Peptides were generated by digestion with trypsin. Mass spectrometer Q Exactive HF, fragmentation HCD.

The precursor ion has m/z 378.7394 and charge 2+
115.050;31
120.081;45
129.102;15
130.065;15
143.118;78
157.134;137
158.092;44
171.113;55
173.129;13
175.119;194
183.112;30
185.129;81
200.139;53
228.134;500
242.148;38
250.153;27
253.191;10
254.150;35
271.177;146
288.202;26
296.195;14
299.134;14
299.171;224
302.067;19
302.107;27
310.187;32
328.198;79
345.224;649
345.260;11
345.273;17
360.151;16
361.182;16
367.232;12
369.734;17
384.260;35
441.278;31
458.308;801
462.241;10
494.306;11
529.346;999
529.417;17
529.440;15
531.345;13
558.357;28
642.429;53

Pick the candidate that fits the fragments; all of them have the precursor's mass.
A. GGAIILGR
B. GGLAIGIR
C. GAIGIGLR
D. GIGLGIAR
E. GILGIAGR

B: GGLAIGIR. Matched b and y ions by option: 6 for A, 9 for B, 6 for C, 4 for D and 2 for E.

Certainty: confident, 99%
Matched peaks: 115.050 is b2 | 143.118 is internal GL-CO | 157.134 is internal LA-CO | 158.092 is y1-NH3 | 171.113 is internal GL | 175.119 is y1 | 185.129 is internal LA | 200.139 is a3 | 228.134 is b3 | 242.148 is internal GLA | 271.177 is y2-NH3 | 288.202 is y2 | 299.171 is b4 | 328.198 is y3-NH3 | 345.224 is y3 | 369.734 is p-H2O²⁺ | 441.278 is y4-NH3 | 458.308 is y4 | 529.346 is y5 | 642.429 is y6